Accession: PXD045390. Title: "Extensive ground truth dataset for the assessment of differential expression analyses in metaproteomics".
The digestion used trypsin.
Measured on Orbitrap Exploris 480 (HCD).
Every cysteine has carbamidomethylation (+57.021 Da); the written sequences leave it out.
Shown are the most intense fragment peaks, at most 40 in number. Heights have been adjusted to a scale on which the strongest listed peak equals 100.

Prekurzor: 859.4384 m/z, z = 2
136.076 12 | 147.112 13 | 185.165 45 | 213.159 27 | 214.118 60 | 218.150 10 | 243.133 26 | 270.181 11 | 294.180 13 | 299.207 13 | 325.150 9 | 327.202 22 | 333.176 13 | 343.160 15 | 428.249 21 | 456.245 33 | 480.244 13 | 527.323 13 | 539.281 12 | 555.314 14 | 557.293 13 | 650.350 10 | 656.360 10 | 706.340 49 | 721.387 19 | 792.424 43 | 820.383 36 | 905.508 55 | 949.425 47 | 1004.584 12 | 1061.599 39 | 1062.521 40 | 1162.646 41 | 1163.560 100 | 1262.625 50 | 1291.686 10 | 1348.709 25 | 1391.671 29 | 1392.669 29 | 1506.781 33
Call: GGVLEVTLENPEFDAK
Confidence: confident
Mods: none | Monoisotopic mass: 1716.8570 Da | Matched intensity: 62% | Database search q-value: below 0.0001 | Observed mass: 1716.862 Da
Fragment ions:
136.076 12 (unknown) | 147.112 13 (y1+) | 185.165 45 (internal VL-CO) | 213.159 27 (internal VL) | 214.118 60 (b3+) | 218.150 10 (y2+) | 243.133 26 (internal LE) | 270.181 11 (internal GVL) | 294.180 13 (unknown) | 299.207 13 (a4+) | 325.150 9 (unknown) | 327.202 22 (b4+) | 333.176 13 (y3+) | 343.160 15 (unknown) | 428.249 21 (a5+) | 456.245 33 (b5+) | 480.244 13 (y4+) | 527.323 13 (unknown) | 539.281 12 (unknown) | 555.314 14 (b6+) | 557.293 13 (unknown) | 650.350 10 (unknown) | 656.360 10 (b7+) | 706.340 49 (y6+) | 721.387 19 (unknown) | 792.424 43 (unknown) | 820.383 36 (y7+) | 905.508 55 (unknown) | 949.425 47 (y8+) | 1004.584 12 (unknown) | 1061.599 39 (unknown) | 1062.521 40 (unknown) | 1162.646 41 (unknown) | 1163.560 100 (y10+) | 1262.625 50 (y11+) | 1291.686 10 (unknown) | 1348.709 25 (unknown) | 1391.671 29 (y12+) | 1392.669 29 (y12+ M+1) | 1506.781 33 (unknown)